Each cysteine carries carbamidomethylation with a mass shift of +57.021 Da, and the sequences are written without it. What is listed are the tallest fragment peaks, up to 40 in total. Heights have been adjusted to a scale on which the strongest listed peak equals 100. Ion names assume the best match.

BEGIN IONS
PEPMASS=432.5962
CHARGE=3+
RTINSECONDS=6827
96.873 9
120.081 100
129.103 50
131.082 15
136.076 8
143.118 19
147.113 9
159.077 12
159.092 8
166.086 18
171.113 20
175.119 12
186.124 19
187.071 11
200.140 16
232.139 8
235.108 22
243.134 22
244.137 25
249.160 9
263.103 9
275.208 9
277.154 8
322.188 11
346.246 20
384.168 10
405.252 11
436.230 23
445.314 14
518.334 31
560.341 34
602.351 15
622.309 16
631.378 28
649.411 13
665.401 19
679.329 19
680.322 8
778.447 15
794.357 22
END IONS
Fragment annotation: y1 +K at 147.113; y2 +K at 275.208; y3 +A at 346.246; y4 +V at 445.314; y5 +D at 560.341; y6 +A at 631.378; y7 +F at 778.447; b3 +KYL at 405.252; b4 +L at 518.334; b5 +F at 665.401; y1-18 at 129.103; imm(F) at 120.081; imm(Y) at 136.076
Candidate sequences: {"KYLLFADVAKK": "99%"}
Elemental formula: C63H102N14O15
Monoisotopic mass: 1294.7649 Da
Error: +1.4 ppm
Bonds covered: 8 of 10
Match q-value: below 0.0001
Measured neutral mass: 1294.767 Da
Residues whose order the peaks leave open: K1-L3

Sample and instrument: Sample conditions: organism: Synechococcus; treatment: cyanophage infection. Enzyme: trypsin. The instrument was Q Exactive, and the fragmentation method was HCD.